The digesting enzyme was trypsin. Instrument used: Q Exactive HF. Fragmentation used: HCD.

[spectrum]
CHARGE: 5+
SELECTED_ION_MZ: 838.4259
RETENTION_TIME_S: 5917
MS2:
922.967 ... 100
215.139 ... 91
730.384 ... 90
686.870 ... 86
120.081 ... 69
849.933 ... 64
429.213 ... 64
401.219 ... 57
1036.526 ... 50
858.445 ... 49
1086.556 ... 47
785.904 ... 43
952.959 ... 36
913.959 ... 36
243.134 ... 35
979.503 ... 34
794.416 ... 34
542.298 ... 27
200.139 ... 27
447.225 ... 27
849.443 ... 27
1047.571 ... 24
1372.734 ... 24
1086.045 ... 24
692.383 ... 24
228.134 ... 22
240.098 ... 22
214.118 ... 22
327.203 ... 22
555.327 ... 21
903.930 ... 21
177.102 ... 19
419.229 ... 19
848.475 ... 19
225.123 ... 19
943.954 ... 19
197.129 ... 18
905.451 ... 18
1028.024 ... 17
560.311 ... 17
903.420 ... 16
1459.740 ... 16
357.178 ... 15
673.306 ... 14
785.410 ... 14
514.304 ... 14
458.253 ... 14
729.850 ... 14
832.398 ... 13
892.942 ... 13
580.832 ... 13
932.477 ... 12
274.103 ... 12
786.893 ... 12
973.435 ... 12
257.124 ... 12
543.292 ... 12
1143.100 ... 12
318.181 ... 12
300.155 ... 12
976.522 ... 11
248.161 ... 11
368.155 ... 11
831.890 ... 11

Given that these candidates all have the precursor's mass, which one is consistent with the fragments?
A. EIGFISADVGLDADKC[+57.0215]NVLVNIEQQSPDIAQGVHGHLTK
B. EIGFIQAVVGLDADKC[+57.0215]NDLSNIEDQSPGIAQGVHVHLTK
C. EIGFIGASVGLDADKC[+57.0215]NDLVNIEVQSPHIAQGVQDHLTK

A. A count of matched b and y ions gives 23 for A, 5 for B and 6 for C.

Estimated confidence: secure
Peaks accounted for: y17++ (922.967) | a2 (215.139) | y14++ (730.384) | y13++ (686.870) | F immonium (120.081) | y16-NH3++ (849.933) | b4-H2O (429.213) | y19++ (1036.526) | y16++ (858.445) | y15-NH3++ (785.904) | b18++ (952.959) | y17-H2O++ (913.959) | b2 (243.134) | y18++ (979.503) | y15++ (794.416) | b5-H2O (542.298) | internal NI-CO (200.139) | b4 (447.225) | y16-H2O++ (849.443) | y10 (1047.571) | y13 (1372.734) | y6 (692.383) | internal NI (228.134) | internal NV (214.118) | internal NVL (327.203) | y5 (555.327) | b17++ isotope (903.930) | a4 (419.229) | y8 (848.475) | b2-H2O (225.123) | b18-H2O++ (943.954) | y19-NH3++ (1028.024) | b5 (560.311) | b17++ (903.420) | internal NIE (357.178) | y15-H2O++ (785.410) | y13+++ (458.253) | y11++ (580.832) | b9 (932.477) | internal SAD (274.103) | internal QQ (257.124) | internal IGF (318.181) | b3 (300.155) | y9 (976.522) | y2 (248.161)